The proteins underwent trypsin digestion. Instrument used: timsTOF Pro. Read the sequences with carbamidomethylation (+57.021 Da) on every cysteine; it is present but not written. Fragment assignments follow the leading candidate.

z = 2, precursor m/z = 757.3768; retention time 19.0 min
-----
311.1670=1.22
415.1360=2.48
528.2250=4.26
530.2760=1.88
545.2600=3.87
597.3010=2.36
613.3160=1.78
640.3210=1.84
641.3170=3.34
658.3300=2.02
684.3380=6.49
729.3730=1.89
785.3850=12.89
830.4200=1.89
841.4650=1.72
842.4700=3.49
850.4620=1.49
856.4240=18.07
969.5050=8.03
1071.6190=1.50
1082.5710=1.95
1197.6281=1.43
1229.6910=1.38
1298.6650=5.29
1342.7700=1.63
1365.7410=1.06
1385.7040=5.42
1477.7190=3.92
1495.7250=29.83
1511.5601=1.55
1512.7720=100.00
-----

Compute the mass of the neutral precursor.
The neutral mass is 1512.739 Da, from (m/z − 1.00728) × 2.

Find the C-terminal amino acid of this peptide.
Residue: arginine (R).

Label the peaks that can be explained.
597.3010,y5
684.3380,y6
785.3850,y7
856.4240,y8
969.5050,y9
1082.5710,y10
1197.6281,y11
1298.6650,y12
1385.7040,y13
545.2600,b5
658.3300,b6
729.3730,b7
830.4200,b8
415.1360,b4-17
528.2250,b5-17
640.3210,b6-18
641.3170,b6-17

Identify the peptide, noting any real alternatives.
#1 QSTDLLATSGDHLR | 99%

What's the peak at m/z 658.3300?
Ion: b6. m/z: 658.3300. Corresponds to the first 6 residues (QSTDLL), charge 1+.

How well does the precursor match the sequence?
Theory gives m/z 757.3839; the error is then -9.4 ppm.

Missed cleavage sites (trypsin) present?
The peptide contains none.

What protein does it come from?
WD40 repeat-like protein (PDIGIT_LOCUS9979, A0A9W4XMC2), residues 421 to 434.